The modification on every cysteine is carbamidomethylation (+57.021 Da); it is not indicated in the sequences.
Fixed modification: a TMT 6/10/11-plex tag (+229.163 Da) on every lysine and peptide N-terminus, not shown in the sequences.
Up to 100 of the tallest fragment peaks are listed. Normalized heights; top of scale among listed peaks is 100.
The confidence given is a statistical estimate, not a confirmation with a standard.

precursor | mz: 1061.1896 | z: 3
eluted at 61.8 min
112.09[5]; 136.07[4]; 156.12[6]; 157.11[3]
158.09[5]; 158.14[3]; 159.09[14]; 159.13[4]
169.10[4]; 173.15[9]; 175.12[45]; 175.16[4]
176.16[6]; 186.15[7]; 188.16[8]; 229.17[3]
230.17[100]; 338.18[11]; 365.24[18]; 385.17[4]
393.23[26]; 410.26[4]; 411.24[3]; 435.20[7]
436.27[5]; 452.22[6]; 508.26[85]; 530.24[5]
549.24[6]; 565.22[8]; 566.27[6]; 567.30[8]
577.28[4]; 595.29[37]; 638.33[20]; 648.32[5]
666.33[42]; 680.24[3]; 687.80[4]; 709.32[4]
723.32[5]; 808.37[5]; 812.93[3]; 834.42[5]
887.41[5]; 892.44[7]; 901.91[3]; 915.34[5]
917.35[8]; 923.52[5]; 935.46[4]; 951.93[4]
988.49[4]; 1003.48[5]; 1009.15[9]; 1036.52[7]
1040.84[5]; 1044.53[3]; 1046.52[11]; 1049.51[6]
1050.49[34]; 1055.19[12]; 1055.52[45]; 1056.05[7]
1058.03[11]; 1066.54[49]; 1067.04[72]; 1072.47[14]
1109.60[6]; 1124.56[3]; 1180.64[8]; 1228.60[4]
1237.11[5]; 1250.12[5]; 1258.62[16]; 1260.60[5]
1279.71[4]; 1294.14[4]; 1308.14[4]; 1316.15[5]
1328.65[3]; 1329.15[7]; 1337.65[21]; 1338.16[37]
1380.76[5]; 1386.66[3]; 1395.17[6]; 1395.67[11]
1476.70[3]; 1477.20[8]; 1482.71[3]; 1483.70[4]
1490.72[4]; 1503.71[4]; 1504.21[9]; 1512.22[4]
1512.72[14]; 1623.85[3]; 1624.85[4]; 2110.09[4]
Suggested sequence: YDSAPATDGSGTALGWTVAWKNNYR + a sodium ion in place of a proton (+21.982 Da) (site open)
Match confidence: highly likely, 90%
Protein match: Streptavidin (P22629) | Location: 84-108 | Taxon: Streptomyces avidinii | Precursor neutral mass: 3180.547 Da
Fragment matches: 175.12 [y1], 338.18 [y2], 452.22 [y3], 566.27 [y4], 923.52 [y5], 1109.60 [y6], 1180.64 [y7], 1279.71 [y8], 1380.76 [y9], 1623.85 [y11], 2110.09 [y17], 1258.62 [y21++], 1294.14 [y22++], 1337.65 [y23++], 1395.17 [y24++], 393.23 [b1], 508.26 [b2], 595.29 [b3], 666.33 [b4], 834.42 [b6], 935.46 [b7], 1072.47 [b8], 157.11 [y1-H2O], 158.09 [y1-NH3], 435.20 [y3-NH3], 549.24 [y4-NH3], 1250.12 [y21-NH3++], 1328.65 [y23-H2O++], 1329.15 [y23-NH3++], 1386.66 [y24-NH3++], 577.28 [b3-H2O], 648.32 [b4-H2O], 365.24 [a1], 567.30 [a3], 638.33 [a4], 1055.19 [prec-H2O+++], 1055.52 [prec-NH3+++], 169.10 [internal-AP], 112.09 [imm. R-NH3], 136.07 [imm. Y], 159.09 [imm. W], 230.17 [intact tag], 1338.16 [y23++ isotope], 1395.67 [y24++ isotope], 1624.85 [y11 isotope]

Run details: Taxon: Mus musculus. Sample conditions: material: CD4+ T cell blasts; extract: streptavidin affinity purification; mixed: p110δ-AviTag vs control pull-down, unstimulated vs TCR-stimulated. The peptides result from digestion with trypsin. Tandem mass spectra were obtained on Q Exactive Plus by means of HCD fragmentation.